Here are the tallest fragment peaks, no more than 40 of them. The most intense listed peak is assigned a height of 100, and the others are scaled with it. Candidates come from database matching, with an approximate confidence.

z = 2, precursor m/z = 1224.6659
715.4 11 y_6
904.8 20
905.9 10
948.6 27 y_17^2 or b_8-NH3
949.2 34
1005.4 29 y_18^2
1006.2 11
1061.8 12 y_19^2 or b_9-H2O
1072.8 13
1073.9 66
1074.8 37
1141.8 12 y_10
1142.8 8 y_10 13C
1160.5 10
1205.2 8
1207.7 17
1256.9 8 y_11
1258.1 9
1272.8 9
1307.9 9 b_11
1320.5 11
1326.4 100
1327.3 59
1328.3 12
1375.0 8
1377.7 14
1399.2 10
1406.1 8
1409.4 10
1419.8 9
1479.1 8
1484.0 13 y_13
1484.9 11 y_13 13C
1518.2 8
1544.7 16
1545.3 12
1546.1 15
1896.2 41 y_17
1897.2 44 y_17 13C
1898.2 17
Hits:
1. YYILPDSLNLDTLLVDIDKPK 90%
Molecular formula: C114H182N24O35; Precursor error: -1.1 ppm; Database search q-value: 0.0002; Order not shown by the fragments: Y1-I3, P5-L8, N9-L10, T12-V15, D16-K21

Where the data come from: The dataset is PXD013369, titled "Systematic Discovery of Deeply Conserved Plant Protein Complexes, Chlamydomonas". Organism(s): Chlamydomonas reinhardtii. Sample details: run type: fraction series; strain: UTEX 2337 (cell wall-less); material: whole cells; extract: nuclear extract (CelLytic PN kit); method: size exclusion fractionation (BioSep-SEC-s4000), Orbitrap Fusion; fraction: 27. Digestion was done with trypsin. Fragment tolerance: 0.5 m/z.